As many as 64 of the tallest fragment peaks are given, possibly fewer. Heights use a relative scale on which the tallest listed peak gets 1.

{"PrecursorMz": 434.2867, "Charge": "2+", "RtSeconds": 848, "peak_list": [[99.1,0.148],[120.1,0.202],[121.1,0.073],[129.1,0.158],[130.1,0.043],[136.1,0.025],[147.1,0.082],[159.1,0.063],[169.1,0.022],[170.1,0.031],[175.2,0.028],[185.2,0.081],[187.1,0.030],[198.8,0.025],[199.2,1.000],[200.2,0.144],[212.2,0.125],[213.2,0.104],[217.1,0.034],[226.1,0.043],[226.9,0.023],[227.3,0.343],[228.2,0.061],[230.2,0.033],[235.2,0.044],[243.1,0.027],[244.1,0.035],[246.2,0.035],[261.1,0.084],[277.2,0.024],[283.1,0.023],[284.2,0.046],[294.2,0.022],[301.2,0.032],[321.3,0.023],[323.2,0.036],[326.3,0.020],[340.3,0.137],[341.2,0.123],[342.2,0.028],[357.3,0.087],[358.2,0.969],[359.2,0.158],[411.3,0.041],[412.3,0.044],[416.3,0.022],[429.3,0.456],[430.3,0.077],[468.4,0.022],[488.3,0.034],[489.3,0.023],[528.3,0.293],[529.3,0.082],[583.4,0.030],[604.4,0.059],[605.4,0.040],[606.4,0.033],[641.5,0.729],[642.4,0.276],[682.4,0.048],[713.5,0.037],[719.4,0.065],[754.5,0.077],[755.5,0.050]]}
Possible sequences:
1. IIIVAPNK (prob. 99%)
Modifications: none
Elemental formula: C41H74N10O10
Calculated mass: 866.5589 Da
Precursor mass error: -0.1 ppm
Backbone bonds with an ion: 7 of 7
Source protein: Biofilm-associated protein (Nmar_1399, A9A3N3)
Organism: Nitrosopumilus maritimus
Observed mass: 866.559 Da
Marked peaks: 129.1 -> y1-H2O, 147.1 -> y1, 199.2 -> a2, 227.3 -> b2, 244.1 -> y2-NH3, 261.1 -> y2, 321.3 -> y6(2+), 340.3 -> b3, 358.2 -> y3, 359.2 -> y3 13C, 412.3 -> y4-NH3, 429.3 -> y4, 430.3 -> y4 13C, 528.3 -> y5, 529.3 -> y5 13C, 641.5 -> y6, 642.4 -> y6 13C, 754.5 -> y7

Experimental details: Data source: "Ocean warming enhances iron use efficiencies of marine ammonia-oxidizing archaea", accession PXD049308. Biological source: Nitrosopumilus maritimus SCM1. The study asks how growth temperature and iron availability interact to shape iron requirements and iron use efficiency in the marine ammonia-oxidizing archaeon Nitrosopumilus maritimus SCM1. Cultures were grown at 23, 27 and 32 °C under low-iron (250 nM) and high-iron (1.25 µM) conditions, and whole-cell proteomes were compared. Sample conditions: strain: SCM1; material: whole cells; medium: trace metal clean medium with 1 mM ammonia. Digestion protease: trypsin. Which instrument? Orbitrap Fusion. Low-resolution MS/MS; allow 0.5 m/z on fragment masses.